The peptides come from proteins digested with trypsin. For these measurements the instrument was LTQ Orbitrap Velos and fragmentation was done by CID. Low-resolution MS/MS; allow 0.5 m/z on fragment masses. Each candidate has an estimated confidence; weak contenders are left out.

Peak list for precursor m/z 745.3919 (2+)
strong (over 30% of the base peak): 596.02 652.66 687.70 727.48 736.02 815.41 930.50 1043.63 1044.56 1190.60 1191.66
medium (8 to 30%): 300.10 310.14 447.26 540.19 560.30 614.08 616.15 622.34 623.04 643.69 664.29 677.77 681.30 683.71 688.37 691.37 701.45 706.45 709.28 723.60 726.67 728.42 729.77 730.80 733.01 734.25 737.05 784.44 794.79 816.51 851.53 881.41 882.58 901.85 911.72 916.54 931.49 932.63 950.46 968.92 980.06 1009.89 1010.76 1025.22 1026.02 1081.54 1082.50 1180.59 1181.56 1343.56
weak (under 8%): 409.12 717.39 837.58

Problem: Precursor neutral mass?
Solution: 1488.769 Da, which is the difference m/z − 1.00728 multiplied by 2.

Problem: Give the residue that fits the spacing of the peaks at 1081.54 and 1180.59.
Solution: The peaks are 99.05 apart, matching valine (V) with residue mass 99.07.

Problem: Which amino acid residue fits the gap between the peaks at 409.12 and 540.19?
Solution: The separation is 131.07, consistent with methionine (M) at residue mass 131.04.

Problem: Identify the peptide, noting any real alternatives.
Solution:
#1 DAIFIDKFMVYK [99%]

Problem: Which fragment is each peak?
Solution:
- 596.02: y9^2
- 652.66: y10^2
- 930.50: y7
- 1190.60: y9
- 1043.63: y8
- 687.70: y11^2
- 1191.66: y9+i
- 815.41: y6
- 736.02: parent-H2O^2
- 1044.56: y8+i
- 1180.59: b10
- 931.49: y7+i
- 447.26: b4
- 310.14: y2
- 300.10: b3
- 1081.54: b9
- 1343.56: b11
- 560.30: b5
- 1181.56: b10+i
- 540.19: y4
- 1082.50: b9+i
- 950.46: b8
- 816.51: y6+i
- 409.12: y3